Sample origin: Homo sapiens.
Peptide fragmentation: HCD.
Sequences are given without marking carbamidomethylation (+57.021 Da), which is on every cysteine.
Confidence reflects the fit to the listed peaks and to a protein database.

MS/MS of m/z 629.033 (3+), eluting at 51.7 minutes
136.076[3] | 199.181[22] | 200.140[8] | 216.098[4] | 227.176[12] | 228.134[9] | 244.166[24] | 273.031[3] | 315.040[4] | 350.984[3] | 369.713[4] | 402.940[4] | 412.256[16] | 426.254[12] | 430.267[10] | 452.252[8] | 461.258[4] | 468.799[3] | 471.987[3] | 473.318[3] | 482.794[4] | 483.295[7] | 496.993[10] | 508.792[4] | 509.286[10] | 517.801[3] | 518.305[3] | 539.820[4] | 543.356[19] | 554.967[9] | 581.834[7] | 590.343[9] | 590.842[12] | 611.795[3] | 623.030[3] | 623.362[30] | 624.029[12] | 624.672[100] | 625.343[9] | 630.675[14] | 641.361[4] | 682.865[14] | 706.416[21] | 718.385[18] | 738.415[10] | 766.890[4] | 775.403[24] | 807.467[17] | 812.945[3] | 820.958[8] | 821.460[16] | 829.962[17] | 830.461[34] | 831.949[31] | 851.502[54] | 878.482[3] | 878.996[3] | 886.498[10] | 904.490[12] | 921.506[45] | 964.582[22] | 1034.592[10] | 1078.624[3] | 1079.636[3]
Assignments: 244.166 y2, 430.267 y4, 543.356 y5, 706.416 y6, 807.467 y7, 921.506 y8, 461.258 y8(2+), 1034.592 y9, 517.801 y9(2+), 829.962 y14(2+), 886.498 y15(2+), 227.176 b2, 641.361 b5, 738.415 b6, 369.713 b6(2+), 851.502 b7, 426.254 b7(2+), 964.582 b8, 482.794 b8(2+), 1078.624 b9, 539.820 b9(2+), 590.343 b10(2+), 821.460 b14(2+), 412.256 y4-H2O, 904.490 y8-NH3, 452.252 y8-H2O(2+), 508.792 y9-H2O(2+), 509.286 y9-NH3(2+), 820.958 y14-H2O(2+), 581.834 b10-NH3(2+), 812.945 b14-NH3(2+), 199.181 a2, 623.030 precursor-H2O(3+), 623.362 precursor-NH3(3+), 200.140 IN-CO internal, 216.098 NT internal, 228.134 IN internal, 136.076 Y immonium, 518.305 y9(2+)+i, 590.842 b10(2+)+i, 1079.636 b9+i
Assignment: IIEREPLINTYISVPK - very strong
Matched intensity: 61%
Cleavages seen: 11 of 15
Organism: Homo sapiens